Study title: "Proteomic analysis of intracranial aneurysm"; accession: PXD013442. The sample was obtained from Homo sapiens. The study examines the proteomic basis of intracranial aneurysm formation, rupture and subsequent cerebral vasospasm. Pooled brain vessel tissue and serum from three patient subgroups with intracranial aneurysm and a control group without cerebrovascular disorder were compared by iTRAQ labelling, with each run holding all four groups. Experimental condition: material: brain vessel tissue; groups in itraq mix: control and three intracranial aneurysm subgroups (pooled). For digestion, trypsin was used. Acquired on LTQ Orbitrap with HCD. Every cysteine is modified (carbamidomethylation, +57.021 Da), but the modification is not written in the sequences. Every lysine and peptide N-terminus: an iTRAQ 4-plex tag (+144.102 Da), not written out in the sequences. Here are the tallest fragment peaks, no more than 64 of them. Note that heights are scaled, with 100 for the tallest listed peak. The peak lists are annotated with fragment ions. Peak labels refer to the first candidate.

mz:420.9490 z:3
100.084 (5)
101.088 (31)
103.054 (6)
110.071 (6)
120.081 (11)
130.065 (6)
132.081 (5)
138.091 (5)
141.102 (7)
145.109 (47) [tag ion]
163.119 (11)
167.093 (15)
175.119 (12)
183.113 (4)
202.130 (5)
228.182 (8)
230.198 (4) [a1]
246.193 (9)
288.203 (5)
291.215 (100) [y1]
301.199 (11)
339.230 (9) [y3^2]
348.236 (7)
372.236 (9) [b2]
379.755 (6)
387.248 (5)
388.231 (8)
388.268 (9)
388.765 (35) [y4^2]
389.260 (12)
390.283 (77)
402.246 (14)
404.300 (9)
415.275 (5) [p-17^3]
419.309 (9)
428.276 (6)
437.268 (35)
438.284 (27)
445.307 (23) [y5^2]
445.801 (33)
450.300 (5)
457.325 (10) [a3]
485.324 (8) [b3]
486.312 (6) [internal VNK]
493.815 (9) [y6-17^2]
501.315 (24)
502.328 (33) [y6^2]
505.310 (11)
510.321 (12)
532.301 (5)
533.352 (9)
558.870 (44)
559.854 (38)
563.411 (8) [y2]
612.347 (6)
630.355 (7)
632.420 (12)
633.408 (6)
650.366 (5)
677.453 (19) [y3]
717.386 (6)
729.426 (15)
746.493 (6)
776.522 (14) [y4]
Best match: LNIVNKK (high)
Modifications: only the fixed ones
Calculated monoisotopic mass: 1259.8291 Da
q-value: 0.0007
Source protein: Receptor-type tyrosine-protein phosphatase C (PTPRC, P08575)
Neutral mass: 1259.825 Da
Stretches of unproven order: none